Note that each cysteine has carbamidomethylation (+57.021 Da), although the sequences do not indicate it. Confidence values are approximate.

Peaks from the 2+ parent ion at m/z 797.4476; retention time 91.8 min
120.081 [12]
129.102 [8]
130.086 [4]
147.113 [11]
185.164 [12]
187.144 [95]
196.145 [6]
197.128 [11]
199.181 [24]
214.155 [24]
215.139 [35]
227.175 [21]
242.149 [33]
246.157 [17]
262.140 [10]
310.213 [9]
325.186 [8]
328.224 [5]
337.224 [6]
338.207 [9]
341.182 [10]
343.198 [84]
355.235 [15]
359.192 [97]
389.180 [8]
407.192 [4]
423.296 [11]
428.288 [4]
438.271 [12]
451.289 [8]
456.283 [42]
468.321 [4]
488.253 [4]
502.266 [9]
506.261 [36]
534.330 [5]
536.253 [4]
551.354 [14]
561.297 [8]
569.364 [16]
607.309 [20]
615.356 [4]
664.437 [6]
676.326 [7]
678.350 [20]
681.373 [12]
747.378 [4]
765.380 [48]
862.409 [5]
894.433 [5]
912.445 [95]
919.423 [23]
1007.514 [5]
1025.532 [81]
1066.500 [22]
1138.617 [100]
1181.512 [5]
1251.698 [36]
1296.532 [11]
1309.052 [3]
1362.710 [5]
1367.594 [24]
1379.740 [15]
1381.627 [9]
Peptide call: TIQILLFSATFPDK
Certainty: secure, 99%
Other possibilities: none found
Modified residues: none
Formula: C76H120N16O21
Monoisotopic mass: 1592.8814 Da
Bond coverage: 12 of 13
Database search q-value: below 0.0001
Protein match: RNA helicase (SMACR_03227, A0A8S8ZZ79)
Neutral mass: 1592.881 Da
Matched peaks: 147.113: y1, 262.140: y2, 359.192: y3, 506.261: y4, 607.309: y5, 678.350: y6, 765.380: y7, 912.445: y8, 1025.532: y9, 1138.617: y10, 1251.698: y11, 215.139: b2, 343.198: b3, 456.283: b4, 569.364: b5, 129.102: y1-H2O, 130.086: y1-NH3, 341.182: y3-H2O, 488.253: y4-H2O, 894.433: y8-H2O, 1007.514: y9-H2O, 561.297: y10-NH3 2+, 681.373: y12-H2O 2+, 197.128: b2-H2O, 325.186: b3-H2O, 438.271: b4-H2O, 551.354: b5-H2O, 664.437: b6-H2O, 187.144: a2, 428.288: a4, 214.155: int(IQ-CO), 242.149: int(IQ), 355.235: int(IQI), 407.192: int(FSAT), 468.321: int(IQIL), 120.081: immonium F
Probable co-eluting peptide: ILADDFGWDVTDAR (2+, m/z 797.38): 227.175: b2, 246.157: y2, 676.326: y6, 862.409: y7, 919.423: y8, 1066.500: y9, 1367.594: y12

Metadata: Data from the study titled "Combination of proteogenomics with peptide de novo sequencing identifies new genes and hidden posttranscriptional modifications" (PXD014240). The sample derives from Sordaria macrospora. Recorded for this sample: strain: R19027 (wild type); genotype: wild type; genome: PRJNA391581; material: mycelium; time: 7 days; medium: BMM liquid medium; method: trypsin digestion, pH 8. The enzyme used for digestion was trypsin.